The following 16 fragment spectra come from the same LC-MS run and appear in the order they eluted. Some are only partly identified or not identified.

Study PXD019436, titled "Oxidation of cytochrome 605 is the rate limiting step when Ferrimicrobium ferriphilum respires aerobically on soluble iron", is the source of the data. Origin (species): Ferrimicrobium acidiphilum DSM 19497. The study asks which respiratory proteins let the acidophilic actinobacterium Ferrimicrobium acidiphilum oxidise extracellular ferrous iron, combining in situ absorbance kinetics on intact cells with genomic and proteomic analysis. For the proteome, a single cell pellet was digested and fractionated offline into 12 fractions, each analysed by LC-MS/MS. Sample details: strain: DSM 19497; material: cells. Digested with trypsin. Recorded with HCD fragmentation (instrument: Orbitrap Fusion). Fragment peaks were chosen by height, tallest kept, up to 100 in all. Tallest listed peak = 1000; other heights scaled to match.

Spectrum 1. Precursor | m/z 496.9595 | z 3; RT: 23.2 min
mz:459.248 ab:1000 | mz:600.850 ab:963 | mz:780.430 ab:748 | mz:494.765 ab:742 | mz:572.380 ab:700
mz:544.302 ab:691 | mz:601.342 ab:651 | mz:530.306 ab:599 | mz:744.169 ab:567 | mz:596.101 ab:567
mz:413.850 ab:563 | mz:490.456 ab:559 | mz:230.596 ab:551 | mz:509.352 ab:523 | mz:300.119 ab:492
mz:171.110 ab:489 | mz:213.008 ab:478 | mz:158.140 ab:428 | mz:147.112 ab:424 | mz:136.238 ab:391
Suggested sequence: Q[Deamidated]GRPLGLGHAVLAAK
Chance of being right: 0.75
Alternatives: something else (0.25)
Explained peaks:
147.11: y1
171.11: internal-LG
459.25: b9²⁺
494.77: b10²⁺
544.30: b11²⁺
572.38: y6
600.85: b12²⁺
780.43: b8

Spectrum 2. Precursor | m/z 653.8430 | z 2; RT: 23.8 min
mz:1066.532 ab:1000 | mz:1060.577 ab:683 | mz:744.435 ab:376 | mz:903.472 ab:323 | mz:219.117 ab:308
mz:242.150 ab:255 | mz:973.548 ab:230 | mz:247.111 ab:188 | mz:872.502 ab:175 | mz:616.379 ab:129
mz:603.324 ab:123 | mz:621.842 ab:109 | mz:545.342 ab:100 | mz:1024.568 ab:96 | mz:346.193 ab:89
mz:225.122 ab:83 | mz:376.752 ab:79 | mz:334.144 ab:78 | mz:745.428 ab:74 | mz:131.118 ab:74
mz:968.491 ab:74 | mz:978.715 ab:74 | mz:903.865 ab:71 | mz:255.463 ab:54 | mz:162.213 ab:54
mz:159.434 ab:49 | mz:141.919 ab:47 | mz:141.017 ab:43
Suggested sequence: M[Oxidation]VSTQGAAGSIIR
Chance of being right: 0.99
Elemental formula: C53H95N17O19S
Organism: Ferrimicrobium acidiphilum
Explained peaks:
219.12: a2
247.11: b2
334.14: b3
545.34: y5
616.38: y6
621.84: precursor-CH4SO²⁺
744.44: y8
872.50: y9
973.55: y10
1060.58: y11

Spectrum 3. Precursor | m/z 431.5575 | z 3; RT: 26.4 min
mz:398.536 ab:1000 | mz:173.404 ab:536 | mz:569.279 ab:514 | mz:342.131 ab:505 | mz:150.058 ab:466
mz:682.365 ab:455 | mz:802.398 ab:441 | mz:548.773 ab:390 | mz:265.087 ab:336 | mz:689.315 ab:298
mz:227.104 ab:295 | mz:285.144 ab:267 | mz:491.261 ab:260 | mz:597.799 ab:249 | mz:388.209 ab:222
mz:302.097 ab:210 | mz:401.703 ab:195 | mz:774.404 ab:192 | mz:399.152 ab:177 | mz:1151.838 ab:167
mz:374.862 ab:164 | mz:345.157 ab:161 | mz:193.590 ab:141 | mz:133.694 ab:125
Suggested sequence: VPDDALIHAQ[Deamidated]GR
Chance of being right: 0.80
Alternatives: something else (0.20)
Explained peaks:
285.14: y5²⁺
302.10: internal-DDA
398.54: y11³⁺
399.15: internal-PDDA
491.26: y9²⁺
548.77: y10²⁺
569.28: y5
682.37: y6

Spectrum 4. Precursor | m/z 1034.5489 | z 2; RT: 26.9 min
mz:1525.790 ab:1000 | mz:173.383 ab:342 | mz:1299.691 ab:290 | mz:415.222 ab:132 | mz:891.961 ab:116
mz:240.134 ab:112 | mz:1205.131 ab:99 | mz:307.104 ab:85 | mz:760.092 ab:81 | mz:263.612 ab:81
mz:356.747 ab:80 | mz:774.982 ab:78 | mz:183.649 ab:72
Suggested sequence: SVVEKPEPSEAPSTLAITGR
Chance of being right: 0.60
Alternatives: something else (0.40)
Explained peaks:
415.22: b4
891.96: y17²⁺
1299.69: y13
1525.79: y15

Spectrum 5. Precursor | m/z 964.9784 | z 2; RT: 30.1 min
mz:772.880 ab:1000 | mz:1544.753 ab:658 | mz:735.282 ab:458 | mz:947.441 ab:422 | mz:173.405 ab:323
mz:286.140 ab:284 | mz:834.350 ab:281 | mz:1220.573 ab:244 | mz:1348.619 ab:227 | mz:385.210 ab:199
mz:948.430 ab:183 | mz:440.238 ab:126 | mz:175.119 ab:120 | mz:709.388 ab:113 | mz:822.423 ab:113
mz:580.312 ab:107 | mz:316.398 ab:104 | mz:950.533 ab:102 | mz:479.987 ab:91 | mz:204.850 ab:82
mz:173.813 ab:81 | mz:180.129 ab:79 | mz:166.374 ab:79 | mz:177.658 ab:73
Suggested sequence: VGEVPVGASSVLVGC[Trioxidation]SAGHR
Chance of being right: 0.40
Alternatives: something else (0.60)
Explained peaks:
175.12: y1
286.14: b3
385.21: b4
440.24: y4
709.39: b8
735.28: y7
772.88: y16²⁺
822.42: y17²⁺
834.35: y8
947.44: y9
1220.57: y12
1348.62: y14
1544.75: y16

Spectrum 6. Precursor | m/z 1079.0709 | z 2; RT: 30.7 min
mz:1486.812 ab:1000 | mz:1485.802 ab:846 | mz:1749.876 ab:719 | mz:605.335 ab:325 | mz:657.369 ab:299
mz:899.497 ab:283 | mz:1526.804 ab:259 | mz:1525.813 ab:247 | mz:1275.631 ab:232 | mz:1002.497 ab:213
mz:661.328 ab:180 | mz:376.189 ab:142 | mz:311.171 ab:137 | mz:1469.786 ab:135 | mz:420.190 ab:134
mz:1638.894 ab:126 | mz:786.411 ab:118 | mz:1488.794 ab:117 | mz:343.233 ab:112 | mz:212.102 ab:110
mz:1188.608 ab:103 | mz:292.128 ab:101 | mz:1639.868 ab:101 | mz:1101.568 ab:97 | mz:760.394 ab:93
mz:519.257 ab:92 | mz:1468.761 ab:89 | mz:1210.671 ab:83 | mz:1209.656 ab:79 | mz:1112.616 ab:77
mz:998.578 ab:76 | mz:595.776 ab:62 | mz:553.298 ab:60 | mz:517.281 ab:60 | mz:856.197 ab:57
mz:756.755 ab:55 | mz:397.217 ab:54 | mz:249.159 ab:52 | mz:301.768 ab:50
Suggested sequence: YQQVLGPNYTHAVETLPVK
Chance of being right: 0.90
Elemental formula: C99H153N25O29
Organism: Ferrimicrobium acidiphilum
Explained peaks:
292.13: b2
343.23: y3
420.19: b3
519.26: b4
786.41: b7
1468.76: y13
1525.81: y14
1526.80: y14 M+1
1638.89: y15

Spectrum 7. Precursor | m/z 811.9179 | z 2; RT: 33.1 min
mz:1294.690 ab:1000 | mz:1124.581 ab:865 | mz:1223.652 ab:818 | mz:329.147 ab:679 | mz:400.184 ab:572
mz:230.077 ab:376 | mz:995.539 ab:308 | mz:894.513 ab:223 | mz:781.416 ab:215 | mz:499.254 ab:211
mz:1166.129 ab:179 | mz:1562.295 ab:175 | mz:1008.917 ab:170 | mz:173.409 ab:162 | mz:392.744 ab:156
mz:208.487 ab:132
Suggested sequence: NDVAVETITLQYEK
Chance of being right: 0.90
Elemental formula: C71H115N17O26
Organism: Ferrimicrobium acidiphilum
Explained peaks:
230.08: b2
329.15: b3
400.18: b4
499.25: b5
781.42: y6
995.54: y8
1124.58: y9
1223.65: y10
1294.69: y11

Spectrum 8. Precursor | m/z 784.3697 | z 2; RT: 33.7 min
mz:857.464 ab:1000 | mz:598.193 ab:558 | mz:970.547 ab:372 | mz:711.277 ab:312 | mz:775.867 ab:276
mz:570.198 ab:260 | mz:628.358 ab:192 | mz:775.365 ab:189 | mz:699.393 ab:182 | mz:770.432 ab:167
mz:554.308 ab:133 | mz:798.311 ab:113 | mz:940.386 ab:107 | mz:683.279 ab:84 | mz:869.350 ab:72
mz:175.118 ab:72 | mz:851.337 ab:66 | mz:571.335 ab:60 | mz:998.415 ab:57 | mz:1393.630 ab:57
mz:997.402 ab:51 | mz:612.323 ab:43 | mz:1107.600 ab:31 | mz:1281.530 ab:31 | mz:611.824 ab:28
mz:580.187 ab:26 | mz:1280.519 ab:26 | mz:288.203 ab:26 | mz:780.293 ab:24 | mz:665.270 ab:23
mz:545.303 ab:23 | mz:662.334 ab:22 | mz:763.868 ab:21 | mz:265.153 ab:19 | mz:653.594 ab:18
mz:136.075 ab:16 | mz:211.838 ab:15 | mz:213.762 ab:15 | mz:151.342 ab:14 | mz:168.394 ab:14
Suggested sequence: C[Pyro-carbamidomethyl]TTDHISAAGPWLR
Chance of being right: 0.75
Alternatives: something else (0.25)
Explained peaks:
175.12: y1
288.20: y2
545.30: y10-H2O²⁺
554.31: y10²⁺
570.20: a5
571.34: y4
580.19: b5-H2O
598.19: b5
611.82: y11²⁺
628.36: y5
683.28: a6
699.39: y6
711.28: b6
770.43: y7
775.37: precursor-H2O²⁺
775.87: precursor-NH3²⁺
780.29: b7-H2O
798.31: b7
851.34: b8-H2O
857.46: y8
869.35: b8
940.39: b9
970.55: y9
997.40: b10
1107.60: y10
1393.63: b13

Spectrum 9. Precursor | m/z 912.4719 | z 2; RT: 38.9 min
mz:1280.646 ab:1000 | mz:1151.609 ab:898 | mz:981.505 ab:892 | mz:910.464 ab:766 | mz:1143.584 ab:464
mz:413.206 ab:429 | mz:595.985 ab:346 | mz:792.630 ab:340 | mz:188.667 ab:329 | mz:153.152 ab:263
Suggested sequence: EVTTIEGLASADGTLHPL
Chance of being right: 0.60
Alternatives: something else (0.40)
Explained peaks:
413.21: b4-H2O
910.46: y9
981.51: y10
1151.61: y12
1280.65: y13

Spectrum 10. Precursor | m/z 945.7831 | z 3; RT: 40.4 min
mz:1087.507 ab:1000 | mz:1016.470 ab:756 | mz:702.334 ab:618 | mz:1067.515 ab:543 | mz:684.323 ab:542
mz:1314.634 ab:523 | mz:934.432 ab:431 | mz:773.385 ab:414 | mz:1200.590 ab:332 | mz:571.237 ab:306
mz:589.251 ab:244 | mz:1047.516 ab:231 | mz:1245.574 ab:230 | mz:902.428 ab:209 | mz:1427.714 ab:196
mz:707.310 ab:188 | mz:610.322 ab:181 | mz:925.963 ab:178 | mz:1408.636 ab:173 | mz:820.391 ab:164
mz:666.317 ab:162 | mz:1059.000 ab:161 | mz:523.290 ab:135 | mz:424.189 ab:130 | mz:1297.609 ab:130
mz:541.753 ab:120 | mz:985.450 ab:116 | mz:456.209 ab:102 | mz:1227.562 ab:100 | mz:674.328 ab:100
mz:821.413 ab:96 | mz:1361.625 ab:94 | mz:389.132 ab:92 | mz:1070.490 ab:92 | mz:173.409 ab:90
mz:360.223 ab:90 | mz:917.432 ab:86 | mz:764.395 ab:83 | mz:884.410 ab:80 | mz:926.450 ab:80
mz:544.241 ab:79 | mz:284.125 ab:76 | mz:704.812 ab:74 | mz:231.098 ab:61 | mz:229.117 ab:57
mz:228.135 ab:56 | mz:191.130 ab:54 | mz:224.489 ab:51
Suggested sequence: IDGTDTVPADPYYLNLANEYSYNVK
Chance of being right: 0.99
Elemental formula: C128H187N29O44
Organism: Ferrimicrobium acidiphilum
Explained peaks:
228.14: internal-LN
229.12: b2
284.13: internal-PAD
360.22: y3
389.13: internal-DGTD
424.19: internal-PYY
523.29: y4
544.24: internal-PADPY
610.32: y5
684.32: b7-H2O
702.33: b7
707.31: internal-PADPYY
764.40: internal-PYYLNL
773.39: y6
884.41: y7-H2O
902.43: y7
917.43: y15-NH3²⁺
925.96: y15²⁺
985.45: b10
1016.47: y8
1059.00: y18-NH3²⁺
1067.52: y18²⁺
1070.49: y9-NH3
1087.51: y9
1200.59: y10
1227.56: b12-H2O
1245.57: b12
1297.61: y11-NH3
1314.63: y11
1361.63: y24²⁺
1408.64: b13
1427.71: y12

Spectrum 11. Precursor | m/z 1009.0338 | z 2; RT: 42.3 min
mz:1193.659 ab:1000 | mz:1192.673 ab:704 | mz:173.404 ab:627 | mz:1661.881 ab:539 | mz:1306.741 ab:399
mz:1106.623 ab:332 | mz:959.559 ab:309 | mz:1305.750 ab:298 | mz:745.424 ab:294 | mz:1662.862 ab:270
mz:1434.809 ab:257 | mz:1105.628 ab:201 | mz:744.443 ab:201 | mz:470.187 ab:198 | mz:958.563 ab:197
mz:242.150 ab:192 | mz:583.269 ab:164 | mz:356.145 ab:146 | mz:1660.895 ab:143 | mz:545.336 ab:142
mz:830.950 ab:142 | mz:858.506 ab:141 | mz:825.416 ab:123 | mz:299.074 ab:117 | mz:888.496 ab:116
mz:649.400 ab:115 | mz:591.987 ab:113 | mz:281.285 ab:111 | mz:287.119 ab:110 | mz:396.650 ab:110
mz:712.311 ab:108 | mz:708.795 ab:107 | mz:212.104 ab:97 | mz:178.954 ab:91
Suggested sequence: LQN[Deamidated]PEQISFTIAQ[Deamidated]GSLLR
Chance of being right: 0.90
Elemental formula: C89H145N23O30
Organism: Ferrimicrobium acidiphilum
Explained peaks:
242.15: b2
470.19: internal-QN[Deamidated]PE
545.34: y5
583.27: b5
745.42: y7
830.95: y15²⁺
858.51: y8
959.56: y9
1106.62: y10
1193.66: y11
1306.74: y12
1434.81: y13
1660.90: y15

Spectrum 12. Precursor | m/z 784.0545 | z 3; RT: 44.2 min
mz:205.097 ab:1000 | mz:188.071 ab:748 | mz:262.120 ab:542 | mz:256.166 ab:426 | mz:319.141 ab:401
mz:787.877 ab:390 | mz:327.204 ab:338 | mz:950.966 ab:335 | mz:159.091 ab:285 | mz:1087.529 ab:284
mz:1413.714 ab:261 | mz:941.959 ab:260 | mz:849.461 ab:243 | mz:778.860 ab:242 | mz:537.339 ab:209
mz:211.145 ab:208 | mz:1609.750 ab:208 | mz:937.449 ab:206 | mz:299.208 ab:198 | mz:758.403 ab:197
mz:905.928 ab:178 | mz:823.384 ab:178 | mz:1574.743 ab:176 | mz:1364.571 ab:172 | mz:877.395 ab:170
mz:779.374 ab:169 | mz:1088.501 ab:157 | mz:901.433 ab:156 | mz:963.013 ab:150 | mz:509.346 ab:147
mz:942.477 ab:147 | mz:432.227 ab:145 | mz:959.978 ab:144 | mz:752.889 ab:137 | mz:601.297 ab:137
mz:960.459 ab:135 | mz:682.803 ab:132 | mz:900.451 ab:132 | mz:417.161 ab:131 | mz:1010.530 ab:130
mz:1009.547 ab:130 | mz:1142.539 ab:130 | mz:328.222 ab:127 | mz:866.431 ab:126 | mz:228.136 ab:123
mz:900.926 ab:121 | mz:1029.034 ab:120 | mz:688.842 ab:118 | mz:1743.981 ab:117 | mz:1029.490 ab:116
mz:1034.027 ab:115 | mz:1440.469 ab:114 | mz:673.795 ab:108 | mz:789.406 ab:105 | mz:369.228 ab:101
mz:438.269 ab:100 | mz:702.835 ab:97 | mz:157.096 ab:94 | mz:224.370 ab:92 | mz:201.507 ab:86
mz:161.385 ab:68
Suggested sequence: VGVAPLPTFSGHSYPGYSTIGGW
Chance of being right: 0.90
Elemental formula: C111H156N26O31
Organism: Ferrimicrobium acidiphilum
Explained peaks:
157.10: b2
159.09: imm(W)
205.10: y1
228.14: internal-GVA
256.17: b3
262.12: y2
299.21: a4
319.14: y3
327.20: b4
432.23: y4
509.35: a6
537.34: b6
900.45: b18-H2O²⁺
937.45: y9
950.97: b19-H2O²⁺
959.98: b19²⁺
1413.71: b14

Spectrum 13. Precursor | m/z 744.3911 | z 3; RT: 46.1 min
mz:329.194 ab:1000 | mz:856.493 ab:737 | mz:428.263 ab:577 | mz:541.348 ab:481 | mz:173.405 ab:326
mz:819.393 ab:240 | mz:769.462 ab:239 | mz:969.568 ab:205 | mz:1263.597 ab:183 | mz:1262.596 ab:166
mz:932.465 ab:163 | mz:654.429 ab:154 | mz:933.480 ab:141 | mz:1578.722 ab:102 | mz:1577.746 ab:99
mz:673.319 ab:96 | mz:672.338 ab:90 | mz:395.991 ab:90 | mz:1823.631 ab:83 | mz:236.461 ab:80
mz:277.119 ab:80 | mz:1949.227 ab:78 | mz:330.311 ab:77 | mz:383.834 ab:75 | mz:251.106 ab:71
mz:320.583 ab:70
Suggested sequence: EFLTQAQ[Deamidated]IDSQISDLLVPGR
Chance of being right: 0.75
Alternatives: EFLTQ[Deamidated]AQIDSQISDLLVPGR (0.20)
These differ only in where the modification sits.
Organism: Ferrimicrobium acidiphilum
Explained peaks, assuming the first:
277.12: b2
329.19: y3
428.26: y4
541.35: y5
654.43: y6
672.34: b6-H2O
673.32: b6-NH3
769.46: y7
819.39: b7
856.49: y8
932.47: b8
969.57: y9
1262.60: b11
1263.60: b11 M+1
1577.75: b14

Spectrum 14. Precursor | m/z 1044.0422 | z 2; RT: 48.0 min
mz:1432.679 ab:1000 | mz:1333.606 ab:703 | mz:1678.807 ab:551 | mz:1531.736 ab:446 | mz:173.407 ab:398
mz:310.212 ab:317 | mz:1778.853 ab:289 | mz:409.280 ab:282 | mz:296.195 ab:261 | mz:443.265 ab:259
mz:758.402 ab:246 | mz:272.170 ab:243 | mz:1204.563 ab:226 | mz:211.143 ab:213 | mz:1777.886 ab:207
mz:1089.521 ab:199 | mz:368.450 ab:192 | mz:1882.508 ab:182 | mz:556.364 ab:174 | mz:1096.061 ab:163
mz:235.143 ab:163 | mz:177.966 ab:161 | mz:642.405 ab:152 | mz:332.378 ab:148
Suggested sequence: LPVVFVVEDNDW[Dioxidation]AISVPR
Chance of being right: 0.85
Alternatives: something else (0.15)
Elemental formula: C96H147N23O29
Organism: Ferrimicrobium acidiphilum
Explained peaks:
211.14: b2
272.17: y2
296.20: internal-PVV
310.21: b3
409.28: b4
443.27: internal-PVVF
642.41: y6
1089.52: y9
1204.56: y10
1333.61: y11
1432.68: y12
1531.74: y13
1678.81: y14
1777.89: y15

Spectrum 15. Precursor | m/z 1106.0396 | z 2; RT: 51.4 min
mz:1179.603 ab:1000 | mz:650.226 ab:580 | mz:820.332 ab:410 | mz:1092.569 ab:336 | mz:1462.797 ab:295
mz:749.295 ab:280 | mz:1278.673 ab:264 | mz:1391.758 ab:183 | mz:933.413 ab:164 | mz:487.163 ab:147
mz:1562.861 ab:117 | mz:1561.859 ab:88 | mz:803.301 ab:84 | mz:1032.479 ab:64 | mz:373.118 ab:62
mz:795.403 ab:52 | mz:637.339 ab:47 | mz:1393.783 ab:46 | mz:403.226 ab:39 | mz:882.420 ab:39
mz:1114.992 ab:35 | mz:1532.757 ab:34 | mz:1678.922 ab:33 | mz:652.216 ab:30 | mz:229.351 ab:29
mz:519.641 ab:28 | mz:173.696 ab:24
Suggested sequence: C[Pyro-carbamidomethyl]SAANYVALVSPLSGTSFIDR
Chance of being right: 0.70
Alternatives: something else (0.30)
Explained peaks:
373.12: b4
403.23: y3
487.16: b5
637.34: y5
650.23: b6
749.30: b7
795.40: y7
803.30: b8-NH3
820.33: b8
933.41: b9
1032.48: b10
1092.57: y10
1179.60: y11
1278.67: y12
1391.76: y13
1462.80: y14
1561.86: y15
1562.86: y15 M+1

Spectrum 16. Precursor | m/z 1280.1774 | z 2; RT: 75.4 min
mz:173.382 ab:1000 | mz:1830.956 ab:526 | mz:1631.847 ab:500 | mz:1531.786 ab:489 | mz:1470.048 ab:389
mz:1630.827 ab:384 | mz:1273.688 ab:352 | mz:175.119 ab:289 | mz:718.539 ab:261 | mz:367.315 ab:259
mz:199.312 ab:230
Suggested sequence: EELASVVSLVEESVELTDLLIDR isolated at M+1
Chance of being right: 0.60
Alternatives: something else (0.40)
Explained peaks:
175.12: y1
1273.69: y11
1531.79: y13
1630.83: y14
1830.96: y16